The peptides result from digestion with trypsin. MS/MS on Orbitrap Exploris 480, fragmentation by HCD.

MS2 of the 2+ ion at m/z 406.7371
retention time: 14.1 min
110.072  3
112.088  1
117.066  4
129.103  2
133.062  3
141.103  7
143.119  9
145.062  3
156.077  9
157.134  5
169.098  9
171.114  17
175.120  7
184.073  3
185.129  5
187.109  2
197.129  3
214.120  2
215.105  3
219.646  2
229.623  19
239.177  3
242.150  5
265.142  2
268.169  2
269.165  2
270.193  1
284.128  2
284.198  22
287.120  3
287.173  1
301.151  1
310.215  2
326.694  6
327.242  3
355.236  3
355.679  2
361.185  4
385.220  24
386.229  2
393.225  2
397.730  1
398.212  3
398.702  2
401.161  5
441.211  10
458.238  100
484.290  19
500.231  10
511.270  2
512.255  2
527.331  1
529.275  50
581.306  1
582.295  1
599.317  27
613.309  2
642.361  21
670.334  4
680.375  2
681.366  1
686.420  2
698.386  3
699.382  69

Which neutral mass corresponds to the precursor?
It is 811.460 Da, since (m/z − 1.00728) × 2 gives that value.

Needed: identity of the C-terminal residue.
R (arginine).

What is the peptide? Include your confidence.
LGLAPGER (99%)

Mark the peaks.
| m/z | ion |
|---|---|
| 458.238 | y4 |
| 699.382 | y7 |
| 529.275 | y5 |
| 284.198 | b3 |
| 642.361 | y6 |
| 229.623 | y4++ |
| 171.114 | b2 |
| 441.211 | y4-NH3 |
| 143.119 | a2 |
| 169.098 | internal AP |
| 175.120 | y1 |
| 141.103 | internal AP-CO |
| 242.150 | internal GLA |
| 157.134 | internal LA-CO |
| 185.129 | internal LA |
| 361.185 | y3 |
| 327.242 | a4 |
| 355.236 | b4 |
| 265.142 | y5++ |
| 511.270 | y5-H2O |
| 681.366 | y7-H2O |
| 397.730 | precursor-H2O++ |
| 112.088 | Imm-R-NH3 |

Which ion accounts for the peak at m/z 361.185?
The ion y3 gives the peak at m/z 361.185; it corresponds to the last 3 residues (GER), charge 1+.

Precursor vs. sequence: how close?
The calculated m/z equals 406.7349; accordingly, the error equals +5.5 ppm.